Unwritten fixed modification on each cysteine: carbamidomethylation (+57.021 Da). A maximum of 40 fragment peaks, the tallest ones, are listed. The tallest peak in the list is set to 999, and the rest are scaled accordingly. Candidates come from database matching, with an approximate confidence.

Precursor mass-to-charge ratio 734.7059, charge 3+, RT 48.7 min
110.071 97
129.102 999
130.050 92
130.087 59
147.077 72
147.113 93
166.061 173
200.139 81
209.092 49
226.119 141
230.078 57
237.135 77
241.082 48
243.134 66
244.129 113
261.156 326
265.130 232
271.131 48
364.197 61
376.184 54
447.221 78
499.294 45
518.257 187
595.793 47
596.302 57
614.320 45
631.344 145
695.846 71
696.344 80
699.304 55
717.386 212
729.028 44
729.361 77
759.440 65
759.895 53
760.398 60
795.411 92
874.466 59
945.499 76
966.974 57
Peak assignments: y6 874.47 | y7 945.50 | y12²⁺ 695.85 | y13²⁺ 759.90 | b7-NH3 795.41 | prec-NH3³⁺ 729.03 | y12²⁺ M+1 696.34 | prec-NH3³⁺ M+1 729.36 | y13²⁺ M+1 760.40
Proposed sequence: ETLPGWKADTTGARRWEDL
Chance of being right: 60%
Alternatives: none of these - 40%

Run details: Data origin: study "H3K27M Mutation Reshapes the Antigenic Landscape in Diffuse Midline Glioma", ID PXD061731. The sample analysed here came from Homo sapiens. Sample details: strain: BT245; material: cells; genotype: H3K27M knockout (mutant H3F3A allele disrupted); health: diffuse midline glioma, H3K27-altered; treatment: untreated; medium: tumour stem medium; extract: HLA class I immunoprecipitation (W6/32). Measurement was carried out with no protease digestion. Spectra were recorded on Orbitrap Exploris 480 using HCD fragmentation.